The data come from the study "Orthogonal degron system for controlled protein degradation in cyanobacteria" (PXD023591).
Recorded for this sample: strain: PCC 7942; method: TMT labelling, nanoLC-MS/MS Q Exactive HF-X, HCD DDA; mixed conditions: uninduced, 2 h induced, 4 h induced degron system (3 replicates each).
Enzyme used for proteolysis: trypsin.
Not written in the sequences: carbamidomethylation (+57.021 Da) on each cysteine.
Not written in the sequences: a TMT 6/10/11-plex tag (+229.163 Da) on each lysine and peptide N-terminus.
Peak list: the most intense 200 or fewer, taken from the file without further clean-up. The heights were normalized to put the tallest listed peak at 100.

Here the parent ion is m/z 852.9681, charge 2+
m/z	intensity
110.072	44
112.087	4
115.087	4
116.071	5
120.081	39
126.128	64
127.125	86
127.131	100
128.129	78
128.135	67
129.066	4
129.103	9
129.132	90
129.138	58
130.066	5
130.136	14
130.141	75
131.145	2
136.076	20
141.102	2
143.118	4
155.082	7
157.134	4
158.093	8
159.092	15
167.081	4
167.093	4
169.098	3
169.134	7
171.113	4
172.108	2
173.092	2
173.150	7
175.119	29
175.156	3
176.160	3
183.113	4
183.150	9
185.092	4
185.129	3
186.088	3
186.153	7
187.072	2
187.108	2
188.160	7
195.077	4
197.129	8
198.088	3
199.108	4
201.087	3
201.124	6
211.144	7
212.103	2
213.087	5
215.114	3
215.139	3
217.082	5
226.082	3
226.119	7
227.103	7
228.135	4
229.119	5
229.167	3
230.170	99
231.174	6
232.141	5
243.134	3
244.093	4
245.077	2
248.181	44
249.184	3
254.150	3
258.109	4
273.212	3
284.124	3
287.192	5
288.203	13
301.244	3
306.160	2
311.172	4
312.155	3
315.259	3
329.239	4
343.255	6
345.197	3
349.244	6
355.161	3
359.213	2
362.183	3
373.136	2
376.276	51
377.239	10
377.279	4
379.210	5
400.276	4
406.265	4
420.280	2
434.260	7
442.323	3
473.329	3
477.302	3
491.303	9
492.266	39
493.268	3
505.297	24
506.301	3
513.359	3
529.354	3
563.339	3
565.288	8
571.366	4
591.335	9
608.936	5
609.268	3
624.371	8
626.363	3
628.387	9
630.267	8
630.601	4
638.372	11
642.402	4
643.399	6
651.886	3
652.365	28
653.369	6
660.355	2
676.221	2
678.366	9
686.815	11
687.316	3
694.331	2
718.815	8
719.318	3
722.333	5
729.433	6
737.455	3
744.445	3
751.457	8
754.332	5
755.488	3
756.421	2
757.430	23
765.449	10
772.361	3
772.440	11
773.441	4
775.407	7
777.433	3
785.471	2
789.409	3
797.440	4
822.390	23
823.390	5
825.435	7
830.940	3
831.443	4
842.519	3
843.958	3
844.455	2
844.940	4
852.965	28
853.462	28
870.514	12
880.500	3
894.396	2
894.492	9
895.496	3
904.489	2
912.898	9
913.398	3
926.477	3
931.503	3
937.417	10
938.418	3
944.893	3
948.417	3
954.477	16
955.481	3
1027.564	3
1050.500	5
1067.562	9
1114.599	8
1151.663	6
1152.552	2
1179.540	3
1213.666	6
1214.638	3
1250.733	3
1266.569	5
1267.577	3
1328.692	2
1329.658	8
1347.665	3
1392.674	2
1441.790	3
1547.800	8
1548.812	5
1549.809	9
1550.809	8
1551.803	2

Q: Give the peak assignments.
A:
m/z 120.08: immonium F
m/z 126.13: reporter ion
m/z 127.13: reporter ion
m/z 127.13: reporter ion
m/z 128.13: reporter ion
m/z 128.14: reporter ion
m/z 129.13: reporter ion
m/z 129.14: reporter ion
m/z 130.14: reporter ion
m/z 130.14: reporter ion
m/z 131.15: reporter ion
m/z 230.17: intact tag
m/z 231.17: intact tag 13C
m/z 349.24: a1
m/z 376.28: y1
m/z 377.24: b1
m/z 377.28: y1 13C
m/z 491.30: y2
m/z 492.27: b2
m/z 493.27: b2 13C
m/z 563.34: a3
m/z 591.34: b3
m/z 638.37: y3
m/z 660.36: b4-H2O
m/z 678.37: b4
m/z 751.46: y4
m/z 797.44: a5
m/z 825.44: b5
m/z 843.96: p-H2O++
m/z 844.46: p-H2O++ 13C
m/z 852.97: p++
m/z 853.46: p++ 13C
m/z 880.50: y5
m/z 926.48: a6
m/z 954.48: b6
m/z 955.48: b6 13C
m/z 1027.56: y6
m/z 1067.56: b7
m/z 1114.60: y7
m/z 1213.67: y8
m/z 1214.64: b8
m/z 1328.69: y9
m/z 1329.66: b9

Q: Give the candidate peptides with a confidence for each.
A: FDVSFELFDK
How sure: 99%